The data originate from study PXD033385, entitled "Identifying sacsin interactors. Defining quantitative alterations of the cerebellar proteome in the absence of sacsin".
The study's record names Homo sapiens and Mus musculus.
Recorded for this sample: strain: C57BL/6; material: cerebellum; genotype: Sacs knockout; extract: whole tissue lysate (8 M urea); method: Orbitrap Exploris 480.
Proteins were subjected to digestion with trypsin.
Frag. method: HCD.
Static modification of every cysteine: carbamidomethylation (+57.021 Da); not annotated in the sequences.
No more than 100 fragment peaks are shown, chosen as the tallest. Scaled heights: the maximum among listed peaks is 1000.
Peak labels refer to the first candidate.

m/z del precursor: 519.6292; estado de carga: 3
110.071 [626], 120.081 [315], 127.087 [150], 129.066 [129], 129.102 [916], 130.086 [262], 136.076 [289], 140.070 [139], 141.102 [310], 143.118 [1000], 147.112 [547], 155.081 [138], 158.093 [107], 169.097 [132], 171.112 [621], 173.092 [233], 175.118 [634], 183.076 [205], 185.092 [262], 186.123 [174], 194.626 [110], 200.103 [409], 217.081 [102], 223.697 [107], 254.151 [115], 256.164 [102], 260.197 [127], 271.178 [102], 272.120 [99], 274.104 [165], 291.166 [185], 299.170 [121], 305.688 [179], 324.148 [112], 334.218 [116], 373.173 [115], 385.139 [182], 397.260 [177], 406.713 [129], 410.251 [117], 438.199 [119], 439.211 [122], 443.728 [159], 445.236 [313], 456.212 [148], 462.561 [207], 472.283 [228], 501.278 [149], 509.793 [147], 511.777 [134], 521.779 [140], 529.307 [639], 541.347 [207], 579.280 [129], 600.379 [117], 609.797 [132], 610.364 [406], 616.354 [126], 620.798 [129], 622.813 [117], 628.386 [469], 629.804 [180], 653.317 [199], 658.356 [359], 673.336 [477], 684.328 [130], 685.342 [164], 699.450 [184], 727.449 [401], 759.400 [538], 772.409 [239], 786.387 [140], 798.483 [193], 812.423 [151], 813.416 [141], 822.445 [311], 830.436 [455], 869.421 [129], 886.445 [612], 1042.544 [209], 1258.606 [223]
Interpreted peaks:
175.118	y1 +R
472.283	y4 +PVT
529.307	y5 +G
658.356	y6 +E
759.400	y7 +T
830.436	y8 +A
541.347	b5
271.178	b5^2
628.386	b6 +S
727.449	b7 +V
798.483	b8 +A
158.093	y1-NH3
812.423	y8-H2O
813.416	y8-NH3
406.713	y8-H2O^2
127.087	b2-NH3^2
410.251	b4-H2O
610.364	b6-H2O
305.688	b6-H2O^2
699.450	a7
254.151	int. GPV
Peptide: RLASISVATEGPVTR
Match confidence: 0.99
Modifications: none | Chemical formula: C66H117N21O22 | Theoretical neutral mass: 1555.8682 Da | Precursor error: -1.6 ppm | Matched intensity: 30% | Protein match: Cortactin-binding protein 2 (Cttnbp2, B9EJA2) | Residues: 288-302 | Species: Mus musculus | Neutral mass: 1555.866 Da | Residues whose order the peaks leave open: R1-I5, P12-T14